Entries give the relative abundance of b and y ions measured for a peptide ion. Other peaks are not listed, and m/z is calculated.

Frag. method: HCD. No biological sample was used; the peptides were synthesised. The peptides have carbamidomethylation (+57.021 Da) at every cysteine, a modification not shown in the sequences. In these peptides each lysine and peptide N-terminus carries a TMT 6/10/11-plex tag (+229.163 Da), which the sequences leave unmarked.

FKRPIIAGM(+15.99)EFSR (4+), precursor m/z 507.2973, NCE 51
175.119	100	y1
262.151	29	y2
297.537	5	b3+++
329.888	9	b4+++
367.583	10	b5+++
367.752	51	b2++
377.239	22	b1
405.278	4	b6+++
409.219	49	y3
428.957	5	b7+++
445.802	7	b3++
447.964	16	b8+++
494.329	9	b4++
538.262	30	y4
550.871	15	b5++
607.413	9	b6++
642.931	9	b7++
671.442	24	b8++
734.497	6	b2

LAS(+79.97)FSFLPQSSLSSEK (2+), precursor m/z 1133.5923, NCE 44
343.254	100	b1
376.276	58	y1
414.291	39	b2
505.318	17	y2
592.350	29	y3
679.382	32	y4
792.466	12	y5
879.498	15	y6
962.459	4	b6
966.531	14	y7
1094.589	4	y8
1191.642	33	y9

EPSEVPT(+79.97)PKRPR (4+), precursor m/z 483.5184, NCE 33
175.119	9	y1
214.640	4	y3++
272.172	10	y2
294.866	100	y5+++
359.213	22	b1
387.555	22	y7+++
420.578	21	y8+++
441.795	22	y5++
456.266	4	b2
524.954	2	y11+++
543.298	14	b3
553.967	7	b10+++
580.829	32	y7++
586.318	1	b11+++
630.363	3	y8++
672.340	72	b4
771.409	14	b5

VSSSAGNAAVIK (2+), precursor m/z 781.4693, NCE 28
329.239	59	b1
376.276	100	y1
416.271	24	b2
489.360	67	y2
503.303	17	b3
588.428	32	y3
590.335	22	b4
659.465	23	y4
661.372	23	b5
718.393	13	b6
730.502	14	y5
832.436	23	b7
844.545	7	y6
901.567	30	y7
903.473	25	b8
972.604	11	y8
974.510	33	b9
1059.636	10	y9
1073.579	41	b10
1146.668	10	y10
1186.663	29	b11
1233.700	36	y11

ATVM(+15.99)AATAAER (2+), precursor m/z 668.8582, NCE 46
175.119	100	y1
301.207	56	b1
304.162	7	y2
375.199	8	y3
402.255	53	b2
446.236	35	y4
501.323	43	b3
547.283	8	y5
618.321	11	y6
648.359	11	b4
689.358	22	y7
719.396	6	b5
790.433	3	b6

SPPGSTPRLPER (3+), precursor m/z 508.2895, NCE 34
175.119	100	y1
317.202	50	b1
401.214	14	y3
414.255	6	b2
505.285	14	b8++
514.298	14	y4
555.307	8	y10++
561.827	6	b9++
568.329	19	b4
603.833	39	y11++
655.361	14	b5
674.875	31	b11++
756.409	8	b6

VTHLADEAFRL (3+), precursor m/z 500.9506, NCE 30
284.176	99	b3++
288.203	2	y2
329.239	5	b1
340.718	45	b4++
376.237	26	b5++
430.286	27	b2
433.750	24	b6++
435.271	6	y3
467.753	2	y8++
498.272	12	b7++
506.309	21	y4
533.790	8	b8++
567.345	100	b3
586.807	1	y10++
635.351	29	y5
680.429	2	b4
685.375	1	b10++
750.378	60	y6
821.415	91	y7
934.499	15	y8

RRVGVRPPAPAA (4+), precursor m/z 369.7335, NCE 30
271.690	2	b2++
383.251	5	b8+++
406.930	100	b9+++
439.281	40	b10+++
462.960	26	b11+++
609.891	3	b9++

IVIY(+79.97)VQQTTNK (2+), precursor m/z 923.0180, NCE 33
343.254	100	b1
376.276	35	y1
442.323	75	b2
490.319	23	y2
555.407	43	b3
591.366	23	y3
692.414	28	y4
798.436	27	b4
820.473	20	y5
897.505	19	b5
948.531	30	y6
1025.563	14	b6
1047.600	19	y7
1153.622	9	b7
1254.670	3	b8
1290.629	17	y8
1403.713	26	y9
1469.760	4	b10
1502.782	25	y10